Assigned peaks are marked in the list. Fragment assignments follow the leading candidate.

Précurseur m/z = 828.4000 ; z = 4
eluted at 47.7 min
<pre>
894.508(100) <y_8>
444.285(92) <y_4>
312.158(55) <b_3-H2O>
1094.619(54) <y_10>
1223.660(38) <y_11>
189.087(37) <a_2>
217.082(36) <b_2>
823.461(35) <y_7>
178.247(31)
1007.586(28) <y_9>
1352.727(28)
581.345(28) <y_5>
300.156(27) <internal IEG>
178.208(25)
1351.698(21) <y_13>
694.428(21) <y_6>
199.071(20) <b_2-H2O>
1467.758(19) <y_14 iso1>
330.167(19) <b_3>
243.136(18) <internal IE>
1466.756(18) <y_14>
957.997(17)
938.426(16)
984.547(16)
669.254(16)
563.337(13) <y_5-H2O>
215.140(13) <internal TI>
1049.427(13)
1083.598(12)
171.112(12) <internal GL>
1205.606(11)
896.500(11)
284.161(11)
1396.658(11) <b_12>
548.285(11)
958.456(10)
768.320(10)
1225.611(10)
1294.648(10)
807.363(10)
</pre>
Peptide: DTIEGLVDYM(ox)KDPTSYDGAESIAELHPSIK (prob. 0.90)
Mods: oxidation on M10
Precursor mass error: +3.3 ppm
Matched intensity: 73%
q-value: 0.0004
Observed mass: 3309.571 Da
Order not fixed by the main ion series: D1-T2, E4-D12, P13-Y16, G18-A19, P27-K30

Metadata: The analysed material came from Pyropia haitanensis. Conditions of this sample: material: thalli; treatment: hydrated (control). Digestion: trypsin. Spectra were recorded on Orbitrap Fusion Lumos using HCD fragmentation.